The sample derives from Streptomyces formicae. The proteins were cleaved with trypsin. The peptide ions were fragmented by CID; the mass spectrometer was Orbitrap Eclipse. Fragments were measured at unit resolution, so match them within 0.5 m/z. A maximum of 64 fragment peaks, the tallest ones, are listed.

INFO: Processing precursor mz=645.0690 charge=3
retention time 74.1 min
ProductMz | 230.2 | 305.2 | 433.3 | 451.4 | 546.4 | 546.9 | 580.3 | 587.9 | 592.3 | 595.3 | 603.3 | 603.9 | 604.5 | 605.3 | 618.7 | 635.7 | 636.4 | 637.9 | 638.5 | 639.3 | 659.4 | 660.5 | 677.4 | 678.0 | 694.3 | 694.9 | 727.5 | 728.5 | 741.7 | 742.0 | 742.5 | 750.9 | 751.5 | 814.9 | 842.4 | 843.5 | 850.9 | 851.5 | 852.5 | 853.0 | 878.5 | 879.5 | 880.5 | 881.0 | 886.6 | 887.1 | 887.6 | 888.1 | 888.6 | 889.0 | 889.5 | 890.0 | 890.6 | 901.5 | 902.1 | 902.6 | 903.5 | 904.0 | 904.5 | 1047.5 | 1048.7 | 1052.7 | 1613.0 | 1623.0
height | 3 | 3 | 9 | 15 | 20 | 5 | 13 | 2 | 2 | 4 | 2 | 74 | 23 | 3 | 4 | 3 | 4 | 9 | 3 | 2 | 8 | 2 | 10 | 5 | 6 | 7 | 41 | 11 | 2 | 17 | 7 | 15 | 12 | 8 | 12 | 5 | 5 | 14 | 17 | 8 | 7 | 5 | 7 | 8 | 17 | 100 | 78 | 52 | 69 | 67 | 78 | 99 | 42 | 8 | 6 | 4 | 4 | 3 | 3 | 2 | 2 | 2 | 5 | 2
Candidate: (tmtpro)-QLIK(tmtpro)DFEK(tmtpro)
Assignment confidence: 0.99
Mods: a TMTpro tag on the N-terminus, a TMTpro tag on K4 and a TMTpro tag on K8 | Chemical formula: C71[13C]21H152N14[15N]6O23 | Calculated mass: 1932.1866 Da | Mass error: -0.7 ppm | Matched intensity: 25% | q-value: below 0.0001 | Protein match: Maltose/maltodextrin ABC transporter, substrate binding periplasmic protein MalE (KY5_2223, A0A291Q685) | Location: 60-67 | Precursor neutral mass: 1932.185 Da
Assigned peaks: 451.4 y1, 580.3 y2, 727.5 y3, 842.4 y4, 637.9 y5++, 694.3 y6++, 750.9 y7++, 433.3 b1, 546.4 b2, 659.4 b3, 603.9 b5++, 677.4 b6++, 742.0 b7++ or y7-H2O++, 660.5 b3 iso1, 728.5 y3 iso1, 843.5 y4 iso1